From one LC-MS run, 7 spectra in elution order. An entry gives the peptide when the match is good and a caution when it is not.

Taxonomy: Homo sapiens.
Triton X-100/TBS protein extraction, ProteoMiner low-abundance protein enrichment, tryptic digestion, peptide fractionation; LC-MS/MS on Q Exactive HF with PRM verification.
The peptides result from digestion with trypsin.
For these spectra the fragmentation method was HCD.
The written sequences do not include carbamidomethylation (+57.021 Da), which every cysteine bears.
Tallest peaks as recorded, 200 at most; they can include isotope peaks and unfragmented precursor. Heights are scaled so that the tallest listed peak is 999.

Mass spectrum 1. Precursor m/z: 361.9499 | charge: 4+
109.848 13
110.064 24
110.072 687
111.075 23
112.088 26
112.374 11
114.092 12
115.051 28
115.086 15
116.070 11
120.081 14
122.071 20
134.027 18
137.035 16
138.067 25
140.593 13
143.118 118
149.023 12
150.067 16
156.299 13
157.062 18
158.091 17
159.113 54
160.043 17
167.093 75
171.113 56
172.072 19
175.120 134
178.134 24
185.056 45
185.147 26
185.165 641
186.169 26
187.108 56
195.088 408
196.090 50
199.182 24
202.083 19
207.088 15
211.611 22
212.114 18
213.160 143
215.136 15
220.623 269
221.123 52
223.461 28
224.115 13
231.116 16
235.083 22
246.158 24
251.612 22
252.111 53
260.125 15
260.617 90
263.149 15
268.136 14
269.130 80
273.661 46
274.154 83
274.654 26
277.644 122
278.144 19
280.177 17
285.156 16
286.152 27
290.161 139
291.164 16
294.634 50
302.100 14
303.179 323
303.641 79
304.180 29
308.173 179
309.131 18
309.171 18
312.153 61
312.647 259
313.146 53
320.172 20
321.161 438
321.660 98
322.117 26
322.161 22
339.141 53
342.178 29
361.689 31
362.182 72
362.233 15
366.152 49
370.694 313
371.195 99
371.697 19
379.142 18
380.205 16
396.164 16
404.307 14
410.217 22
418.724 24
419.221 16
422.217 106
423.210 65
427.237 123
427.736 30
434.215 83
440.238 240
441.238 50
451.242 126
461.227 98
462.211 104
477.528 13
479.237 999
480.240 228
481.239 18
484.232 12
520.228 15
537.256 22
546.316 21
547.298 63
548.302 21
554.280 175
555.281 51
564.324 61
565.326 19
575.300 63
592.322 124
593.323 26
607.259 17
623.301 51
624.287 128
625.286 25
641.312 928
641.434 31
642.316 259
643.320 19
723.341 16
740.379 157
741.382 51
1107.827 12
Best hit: HGLNGILVSNHGAR
Chance of being right: 0.99
From protein: 2-Hydroxyacid oxidase 1 (HAO1, Q9UJM8)
Residues: 250-263
Assigned peaks: [(175.12, "y1"), (246.16, "y2"), (303.18, "y3"), (440.24, "y4"), (220.62, "y4++"), (554.28, "y5"), (277.64, "y5++"), (641.31, "y6"), (321.16, "y6++"), (740.38, "y7"), (370.69, "y7++"), (427.24, "y8++"), (195.09, "b2"), (308.17, "b3"), (422.22, "b4"), (211.61, "b4++"), (479.24, "b5"), (592.32, "b6"), (158.09, "y1-NH3"), (286.15, "y3-NH3"), (423.21, "y4-NH3"), (537.26, "y5-NH3"), (269.13, "y5-NH3++"), (623.30, "y6-H2O"), (624.29, "y6-NH3"), (312.15, "y6-H2O++"), (312.65, "y6-NH3++"), (418.72, "y8-NH3++"), (290.16, "b3-H2O"), (461.23, "b5-H2O"), (462.21, "b5-NH3"), (231.12, "b5-H2O++"), (575.30, "b6-NH3"), (167.09, "a2"), (280.18, "a3"), (451.24, "a5"), (564.32, "a6"), (143.12, "internal GL-CO"), (159.11, "internal VS-CO"), (171.11, "internal GL"), (172.07, "internal NG"), (185.17, "internal LV-CO"), (187.11, "internal VS"), (202.08, "internal SN"), (213.16, "internal LV"), (224.12, "internal NH-CO"), (252.11, "internal NH"), (285.16, "internal GLN"), (309.13, "internal NHG"), (339.14, "internal SNH"), (342.18, "internal GLNG"), (396.16, "internal SNHG"), (110.07, "H immonium"), (112.09, "R-NH3 immonium"), (111.08, "H immonium iso1"), (186.17, "internal LV-CO iso1"), (196.09, "b2 iso1"), (221.12, "y4++ iso1"), (278.14, "y5++ iso1"), (291.16, "b3-H2O iso1"), (304.18, "y3 iso1"), (313.15, "y6-NH3++ iso1"), (321.66, "y6++ iso1"), (322.16, "y6++ iso2"), (371.20, "y7++ iso1"), (371.70, "y7++ iso2"), (427.74, "y8++ iso1"), (441.24, "y4 iso1"), (480.24, "b5 iso1"), (481.24, "b5 iso2"), (555.28, "y5 iso1"), (565.33, "a6 iso1"), (593.32, "b6 iso1"), (625.29, "y6-NH3 iso1"), (642.32, "y6 iso1"), (643.32, "y6 iso2"), (741.38, "y7 iso1")]

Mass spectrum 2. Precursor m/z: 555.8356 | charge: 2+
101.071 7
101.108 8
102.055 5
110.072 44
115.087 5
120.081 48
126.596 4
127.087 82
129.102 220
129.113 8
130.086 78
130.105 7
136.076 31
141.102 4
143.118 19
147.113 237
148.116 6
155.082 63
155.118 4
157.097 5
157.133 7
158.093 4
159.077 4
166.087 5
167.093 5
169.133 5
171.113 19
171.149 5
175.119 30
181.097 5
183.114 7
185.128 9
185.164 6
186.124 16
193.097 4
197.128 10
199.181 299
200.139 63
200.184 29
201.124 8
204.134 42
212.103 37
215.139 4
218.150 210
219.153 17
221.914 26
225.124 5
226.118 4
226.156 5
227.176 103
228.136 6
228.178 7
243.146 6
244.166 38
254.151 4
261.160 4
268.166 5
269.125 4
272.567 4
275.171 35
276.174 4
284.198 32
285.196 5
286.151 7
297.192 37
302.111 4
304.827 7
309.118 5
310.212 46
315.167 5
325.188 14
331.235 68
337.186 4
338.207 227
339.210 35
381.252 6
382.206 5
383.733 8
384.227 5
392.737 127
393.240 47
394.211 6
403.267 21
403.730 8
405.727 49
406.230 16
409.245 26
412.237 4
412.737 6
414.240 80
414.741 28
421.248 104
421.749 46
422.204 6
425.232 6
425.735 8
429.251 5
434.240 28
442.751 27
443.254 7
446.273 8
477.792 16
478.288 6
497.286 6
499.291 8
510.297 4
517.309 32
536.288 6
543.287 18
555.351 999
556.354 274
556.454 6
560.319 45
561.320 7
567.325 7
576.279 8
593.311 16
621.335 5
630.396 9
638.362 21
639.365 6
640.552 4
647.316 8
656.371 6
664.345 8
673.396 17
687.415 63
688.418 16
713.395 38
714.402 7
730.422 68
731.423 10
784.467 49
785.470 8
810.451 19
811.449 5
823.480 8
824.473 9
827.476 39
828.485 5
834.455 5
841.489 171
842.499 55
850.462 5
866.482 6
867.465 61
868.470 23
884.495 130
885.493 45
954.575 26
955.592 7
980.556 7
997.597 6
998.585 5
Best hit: ILGPGLNK(+43.01)AGK
Chance of being right: 0.60
Alternative assignments: (+43.01)-ILGPGLNKAGK (confidence 0.40)
From protein: Large ribosomal subunit protein uL1 (RPL10A, P62906)
Residues: 123-133
Assigned peaks (top candidate): [(147.11, "y1"), (204.13, "y2"), (275.17, "y3"), (446.27, "y4"), (560.32, "y5"), (673.40, "y6"), (730.42, "y7"), (827.48, "y8"), (414.24, "y8++"), (884.50, "y9"), (442.75, "y9++"), (499.29, "y10++"), (227.18, "b2"), (284.20, "b3"), (381.25, "b4"), (129.10, "y1-H2O"), (130.09, "y1-NH3"), (186.12, "y2-H2O"), (429.25, "y4-NH3"), (543.29, "y5-NH3"), (656.37, "y6-NH3"), (713.40, "y7-NH3"), (810.45, "y8-NH3"), (405.73, "y8-NH3++"), (867.47, "y9-NH3"), (434.24, "y9-NH3++"), (980.56, "y10-NH3"), (199.18, "a2"), (212.10, "internal GPG"), (268.17, "internal LGP"), (325.19, "internal LGPG"), (382.21, "internal PGLN"), (101.11, "K immonium"), (130.11, "y1-H2O iso1"), (148.12, "y1 iso1"), (200.18, "a2 iso1"), (228.18, "b2 iso1"), (276.17, "y3 iso1"), (406.23, "y8-NH3++ iso1"), (414.74, "y8++ iso1"), (443.25, "y9++ iso1"), (561.32, "y5 iso1"), (714.40, "y7-NH3 iso1"), (731.42, "y7 iso1"), (811.45, "y8-NH3 iso1"), (828.49, "y8 iso1"), (868.47, "y9-NH3 iso1"), (885.49, "y9 iso1")]

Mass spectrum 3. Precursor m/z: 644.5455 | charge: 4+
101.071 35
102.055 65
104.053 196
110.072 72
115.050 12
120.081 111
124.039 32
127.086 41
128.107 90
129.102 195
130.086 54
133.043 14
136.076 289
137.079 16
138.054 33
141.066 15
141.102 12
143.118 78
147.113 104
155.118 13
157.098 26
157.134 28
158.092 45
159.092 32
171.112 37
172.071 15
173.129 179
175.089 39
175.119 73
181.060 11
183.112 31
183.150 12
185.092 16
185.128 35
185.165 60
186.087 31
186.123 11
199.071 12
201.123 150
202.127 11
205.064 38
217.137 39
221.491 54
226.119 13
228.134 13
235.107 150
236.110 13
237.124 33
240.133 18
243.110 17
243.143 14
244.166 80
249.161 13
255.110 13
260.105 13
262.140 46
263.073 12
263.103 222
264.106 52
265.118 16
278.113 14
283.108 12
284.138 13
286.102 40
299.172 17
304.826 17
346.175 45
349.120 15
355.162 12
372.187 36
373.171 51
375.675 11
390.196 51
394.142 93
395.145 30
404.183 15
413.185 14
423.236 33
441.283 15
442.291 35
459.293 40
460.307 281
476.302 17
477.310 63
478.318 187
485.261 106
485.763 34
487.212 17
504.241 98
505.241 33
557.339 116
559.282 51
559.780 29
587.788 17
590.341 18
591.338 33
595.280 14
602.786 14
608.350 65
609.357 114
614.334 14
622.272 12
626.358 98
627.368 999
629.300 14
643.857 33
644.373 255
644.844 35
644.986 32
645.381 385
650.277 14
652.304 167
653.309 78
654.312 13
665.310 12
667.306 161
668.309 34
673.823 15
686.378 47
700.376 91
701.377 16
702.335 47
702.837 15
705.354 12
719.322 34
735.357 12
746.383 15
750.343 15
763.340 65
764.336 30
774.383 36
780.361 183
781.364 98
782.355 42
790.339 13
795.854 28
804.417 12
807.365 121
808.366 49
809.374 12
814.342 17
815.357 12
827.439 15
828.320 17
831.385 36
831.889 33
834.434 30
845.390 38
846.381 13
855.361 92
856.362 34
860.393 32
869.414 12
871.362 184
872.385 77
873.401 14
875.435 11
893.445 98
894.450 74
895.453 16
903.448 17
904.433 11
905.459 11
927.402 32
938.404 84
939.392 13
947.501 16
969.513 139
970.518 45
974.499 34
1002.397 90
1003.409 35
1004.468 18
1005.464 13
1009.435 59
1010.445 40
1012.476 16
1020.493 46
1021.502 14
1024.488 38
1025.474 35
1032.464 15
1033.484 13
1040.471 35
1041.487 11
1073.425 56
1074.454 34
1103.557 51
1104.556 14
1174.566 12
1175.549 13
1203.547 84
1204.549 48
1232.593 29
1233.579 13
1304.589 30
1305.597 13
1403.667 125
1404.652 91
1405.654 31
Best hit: VTYLVHNFEEGGGVAMGM(+15.99)YNQDK
Chance of being right: 0.80
Alternative assignments: VTYLVHNFEEGGGVAM(+15.99)GMYNQDK (confidence 0.20)
From protein: Isocitrate dehydrogenase [NADP] cytoplasmic (IDH1, O75874)
Residues: 165-187
Assigned peaks (top candidate): [(147.11, "y1"), (262.14, "y2"), (390.20, "y3"), (504.24, "y4"), (667.31, "y5"), (814.34, "y6"), (871.36, "y7"), (1002.40, "y8"), (1073.43, "y9"), (201.12, "b2"), (827.44, "b7"), (974.50, "b8"), (1103.56, "b9"), (1232.59, "b10"), (673.82, "b12++"), (1403.67, "b13"), (702.34, "b13++"), (129.10, "y1-H2O"), (130.09, "y1-NH3"), (372.19, "y3-H2O"), (373.17, "y3-NH3"), (487.21, "y4-NH3"), (650.28, "y5-NH3"), (750.34, "y6-CH4SO"), (807.37, "y7-CH4SO"), (938.40, "y8-CH4SO"), (1009.44, "y9-CH4SO"), (183.11, "b2-H2O"), (346.18, "b3-H2O"), (665.31, "b12-NH3++"), (173.13, "a2"), (172.07, "internal GGG"), (228.13, "internal GVA"), (260.11, "internal AMG"), (101.07, "Q immonium"), (102.06, "E immonium"), (104.05, "M immonium"), (110.07, "H immonium"), (120.08, "F immonium"), (136.08, "Y immonium"), (137.08, "Y immonium iso1"), (202.13, "b2 iso1"), (505.24, "y4 iso1"), (668.31, "y5 iso1"), (702.84, "b13++ iso1"), (808.37, "y7-CH4SO iso1"), (809.37, "y7-CH4SO iso2"), (1003.41, "y8 iso1"), (1010.45, "y9-CH4SO iso1"), (1104.56, "b9 iso1")]

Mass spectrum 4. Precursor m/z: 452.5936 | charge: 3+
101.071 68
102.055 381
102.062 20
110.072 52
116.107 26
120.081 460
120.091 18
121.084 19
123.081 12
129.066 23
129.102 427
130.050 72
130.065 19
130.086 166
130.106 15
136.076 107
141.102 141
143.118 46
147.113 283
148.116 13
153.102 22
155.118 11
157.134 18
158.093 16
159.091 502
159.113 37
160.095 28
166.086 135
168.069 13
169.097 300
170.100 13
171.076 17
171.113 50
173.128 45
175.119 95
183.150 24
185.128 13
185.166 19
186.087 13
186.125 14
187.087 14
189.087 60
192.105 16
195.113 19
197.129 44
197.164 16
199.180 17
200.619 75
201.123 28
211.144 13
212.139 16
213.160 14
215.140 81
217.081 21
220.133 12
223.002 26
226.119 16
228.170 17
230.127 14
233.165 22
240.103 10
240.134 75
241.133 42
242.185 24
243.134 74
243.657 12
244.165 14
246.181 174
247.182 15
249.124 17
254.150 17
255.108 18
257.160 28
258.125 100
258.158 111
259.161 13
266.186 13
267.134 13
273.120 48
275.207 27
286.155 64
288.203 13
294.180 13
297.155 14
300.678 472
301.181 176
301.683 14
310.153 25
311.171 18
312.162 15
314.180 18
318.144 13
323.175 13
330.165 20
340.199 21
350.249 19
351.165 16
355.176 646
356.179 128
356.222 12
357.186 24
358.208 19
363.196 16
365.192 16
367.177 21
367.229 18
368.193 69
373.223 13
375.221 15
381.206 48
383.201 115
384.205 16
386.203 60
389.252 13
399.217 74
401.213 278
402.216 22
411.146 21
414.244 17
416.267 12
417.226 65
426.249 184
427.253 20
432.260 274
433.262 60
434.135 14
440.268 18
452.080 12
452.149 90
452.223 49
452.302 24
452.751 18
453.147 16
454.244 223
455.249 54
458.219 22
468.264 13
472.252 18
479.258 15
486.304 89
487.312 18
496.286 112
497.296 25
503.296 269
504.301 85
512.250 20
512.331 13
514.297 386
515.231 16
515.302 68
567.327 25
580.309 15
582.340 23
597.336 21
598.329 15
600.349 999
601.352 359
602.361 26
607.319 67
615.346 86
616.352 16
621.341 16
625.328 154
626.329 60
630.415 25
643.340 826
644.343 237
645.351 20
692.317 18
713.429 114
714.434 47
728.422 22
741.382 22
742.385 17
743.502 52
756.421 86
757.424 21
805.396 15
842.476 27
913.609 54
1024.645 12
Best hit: KGAGSLELPAWVK
Chance of being right: 0.99
From protein: Paralemmin-3 (PALM3, A6NDB9)
Residues: 256-268
Assigned peaks: [(147.11, "y1"), (246.18, "y2"), (432.26, "y3"), (503.30, "y4"), (600.35, "y5"), (300.68, "y5++"), (713.43, "y6"), (842.48, "y7"), (186.13, "b2"), (257.16, "b3"), (314.18, "b4"), (401.21, "b5"), (514.30, "b6"), (643.34, "b7"), (756.42, "b8"), (129.10, "y1-H2O"), (130.09, "y1-NH3"), (228.17, "y2-H2O"), (169.10, "b2-NH3"), (240.13, "b3-NH3"), (120.08, "b3-H2O++"), (297.16, "b4-NH3"), (383.20, "b5-H2O"), (192.11, "b5-H2O++"), (496.29, "b6-H2O"), (625.33, "b7-H2O"), (454.24, "b10-NH3++"), (486.30, "a6"), (615.35, "a7"), (101.07, "internal GA-CO"), (129.07, "internal GA"), (173.13, "internal SL-CO"), (183.15, "internal LP-CO"), (186.09, "internal GAG"), (201.12, "internal SL"), (211.14, "internal LP"), (215.14, "internal LE-CO"), (230.13, "internal AW-CO"), (243.13, "internal LE"), (258.13, "internal AW"), (258.16, "internal WV-CO"), (273.12, "internal GAGS"), (286.16, "internal WV"), (330.17, "internal SLE"), (355.18, "internal PAW"), (102.06, "E immonium"), (159.09, "W immonium"), (148.12, "y1 iso1"), (160.10, "W immonium iso1"), (170.10, "b2-NH3 iso1"), (247.18, "y2 iso1"), (259.16, "internal WV-CO iso1"), (301.18, "y5++ iso1"), (301.68, "y5++ iso2"), (356.18, "internal PAW iso1"), (384.21, "b5-H2O iso1"), (402.22, "b5 iso1"), (433.26, "y3 iso1"), (504.30, "y4 iso1"), (515.30, "b6 iso1"), (601.35, "y5 iso1"), (602.36, "y5 iso2"), (616.35, "a7 iso1"), (626.33, "b7-H2O iso1"), (644.34, "b7 iso1"), (645.35, "b7 iso2"), (714.43, "y6 iso1"), (757.42, "b8 iso1")]

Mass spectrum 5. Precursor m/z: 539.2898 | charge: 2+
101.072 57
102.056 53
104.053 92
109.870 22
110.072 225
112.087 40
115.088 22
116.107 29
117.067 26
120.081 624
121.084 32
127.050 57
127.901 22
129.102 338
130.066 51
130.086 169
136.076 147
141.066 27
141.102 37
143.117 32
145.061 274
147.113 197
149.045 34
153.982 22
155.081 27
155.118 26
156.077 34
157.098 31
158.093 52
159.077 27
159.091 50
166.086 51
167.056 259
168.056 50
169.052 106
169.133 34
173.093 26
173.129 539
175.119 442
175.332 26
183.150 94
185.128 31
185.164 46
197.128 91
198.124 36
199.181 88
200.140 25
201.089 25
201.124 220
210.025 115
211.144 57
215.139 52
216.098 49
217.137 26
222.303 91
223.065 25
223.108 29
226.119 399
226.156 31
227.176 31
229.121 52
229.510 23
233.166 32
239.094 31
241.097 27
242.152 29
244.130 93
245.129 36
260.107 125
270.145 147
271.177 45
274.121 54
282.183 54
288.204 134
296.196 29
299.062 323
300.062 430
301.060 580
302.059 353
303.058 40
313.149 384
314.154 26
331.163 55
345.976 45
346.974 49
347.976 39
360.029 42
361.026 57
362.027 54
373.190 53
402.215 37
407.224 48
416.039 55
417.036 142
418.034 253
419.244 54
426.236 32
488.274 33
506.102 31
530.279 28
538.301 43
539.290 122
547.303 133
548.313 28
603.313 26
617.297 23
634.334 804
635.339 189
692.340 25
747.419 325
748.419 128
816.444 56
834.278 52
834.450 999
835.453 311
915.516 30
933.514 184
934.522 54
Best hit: (+43.01)-TVSLSQMLR
Chance of being right: 0.99
From protein: Protein NOXP20 (FAM114A1, Q8IWE2)
Residues: 259-267
Assigned peaks: [(175.12, "y1"), (288.20, "y2"), (419.24, "y3"), (547.30, "y4"), (634.33, "y5"), (747.42, "y6"), (834.45, "y7"), (933.51, "y8"), (145.06, "b1"), (244.13, "b2"), (331.16, "b3"), (158.09, "y1-NH3"), (271.18, "y2-NH3"), (402.22, "y3-NH3"), (816.44, "y7-H2O"), (915.52, "y8-H2O"), (226.12, "b2-H2O"), (313.15, "b3-H2O"), (426.24, "b4-H2O"), (117.07, "a1"), (539.29, "p++"), (373.19, "internal QML"), (101.07, "Q immonium"), (104.05, "M immonium"), (112.09, "R-NH3 immonium"), (314.15, "b3-H2O iso1"), (635.34, "y5 iso1"), (748.42, "y6 iso1"), (835.45, "y7 iso1"), (934.52, "y8 iso1")]

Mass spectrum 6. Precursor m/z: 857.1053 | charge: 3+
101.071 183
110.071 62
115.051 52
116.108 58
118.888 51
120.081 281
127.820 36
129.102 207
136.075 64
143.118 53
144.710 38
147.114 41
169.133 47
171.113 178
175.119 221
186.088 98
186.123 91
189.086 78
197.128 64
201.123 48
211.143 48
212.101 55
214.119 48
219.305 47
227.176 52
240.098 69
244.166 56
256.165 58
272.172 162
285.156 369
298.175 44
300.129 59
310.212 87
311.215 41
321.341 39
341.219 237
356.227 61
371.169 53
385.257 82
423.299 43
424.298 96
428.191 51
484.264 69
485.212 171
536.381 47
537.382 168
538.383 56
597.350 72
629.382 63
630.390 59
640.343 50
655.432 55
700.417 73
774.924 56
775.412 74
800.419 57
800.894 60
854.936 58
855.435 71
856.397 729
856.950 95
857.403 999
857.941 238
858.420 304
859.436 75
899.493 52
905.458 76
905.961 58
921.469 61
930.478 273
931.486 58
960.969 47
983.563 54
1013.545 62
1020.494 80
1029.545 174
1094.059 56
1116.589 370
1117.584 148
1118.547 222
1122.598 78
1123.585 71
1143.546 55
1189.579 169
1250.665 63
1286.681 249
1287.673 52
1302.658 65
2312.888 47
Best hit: VANVFTQTCGLQQGDHLALMLPR
Chance of being right: 0.99
From protein: Acyl-coenzyme A synthetase ACSM1, mitochondrial (ACSM1, Q08AH1)
Residues: 98-120
Assigned peaks: [(175.12, "y1"), (272.17, "y2"), (385.26, "y3"), (629.38, "y5"), (700.42, "y6"), (1122.60, "y10"), (1250.67, "y11"), (774.92, "y14++"), (854.94, "y15++"), (905.46, "y16++"), (171.11, "b2"), (285.16, "b3"), (960.97, "y17-NH3++"), (1189.58, "b22-NH3++"), (143.12, "a2"), (101.07, "Q immonium"), (110.07, "H immonium"), (120.08, "F immonium"), (855.44, "y15++ iso1"), (905.96, "y16++ iso1")]

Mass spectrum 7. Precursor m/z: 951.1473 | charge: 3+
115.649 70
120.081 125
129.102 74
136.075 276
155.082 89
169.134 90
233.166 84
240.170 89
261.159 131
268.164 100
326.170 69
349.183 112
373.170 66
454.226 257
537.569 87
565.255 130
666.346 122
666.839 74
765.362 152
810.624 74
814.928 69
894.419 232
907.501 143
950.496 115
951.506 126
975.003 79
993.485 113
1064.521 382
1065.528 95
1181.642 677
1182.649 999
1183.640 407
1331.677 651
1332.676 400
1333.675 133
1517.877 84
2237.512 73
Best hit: VSGELFAQAPVEQYPGIAVETVTDSSR as its M+1 isotope
Chance of being right: 0.90
From protein: Adaptin ear-binding coat-associated protein 1 (NECAP1, Q8NC96)
Residues: 64-90
Assigned peaks: [(349.18, "y3"), (565.26, "y5"), (765.36, "y7"), (894.42, "y8"), (993.49, "y9"), (1064.52, "y10"), (1331.68, "y13"), (666.35, "y13++"), (373.17, "b4"), (155.08, "internal PG"), (233.17, "internal LF-CO"), (261.16, "internal LF"), (268.16, "internal APV"), (326.17, "internal PVE"), (454.23, "internal PVEQ"), (120.08, "F immonium"), (136.08, "Y immonium"), (1065.53, "y10 iso1"), (1332.68, "y13 iso1"), (1333.68, "y13 iso2")]